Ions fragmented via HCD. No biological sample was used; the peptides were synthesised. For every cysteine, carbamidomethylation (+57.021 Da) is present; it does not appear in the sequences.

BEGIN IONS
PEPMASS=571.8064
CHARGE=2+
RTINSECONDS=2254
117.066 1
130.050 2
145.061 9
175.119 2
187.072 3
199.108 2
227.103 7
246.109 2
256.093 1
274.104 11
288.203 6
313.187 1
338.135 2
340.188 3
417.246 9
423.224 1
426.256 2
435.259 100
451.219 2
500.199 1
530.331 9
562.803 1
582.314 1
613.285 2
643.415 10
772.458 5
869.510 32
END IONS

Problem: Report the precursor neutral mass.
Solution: It comes to 1141.598 Da, via (m/z − 1.00728) × 2.

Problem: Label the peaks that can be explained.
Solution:
117.066 a2
145.061 b2
175.119 y1
187.072 int(GE)
199.108 int(EP-CO)
227.103 int(EP)
246.109 a3
256.093 b3-H2O
274.104 b3
288.203 y2
340.188 int(PEL)
417.246 y3
426.256 y7-H2O(2+)
435.259 y7(2+)
500.199 b5
530.331 y4
562.803 p-H2O(2+)
582.314 int(PELIE)
613.285 b6
643.415 y5
772.458 y6
869.510 y7

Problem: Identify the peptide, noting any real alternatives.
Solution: SGEPELIELR
Chance of being right: 99%

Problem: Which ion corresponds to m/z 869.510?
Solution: That's y7 at m/z 869.510, in other words the last 7 residues (PELIELR), charge 1+.

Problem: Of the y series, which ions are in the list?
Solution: y1, y2, y3, y4, y5, y6 and y7.

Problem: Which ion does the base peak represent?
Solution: m/z: 435.259 | Ion: y7(2+) | Description: the last 7 residues (PELIELR), charge 2+

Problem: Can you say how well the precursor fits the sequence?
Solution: Referenced to the computed m/z of 571.8062, the error is +0.3 ppm.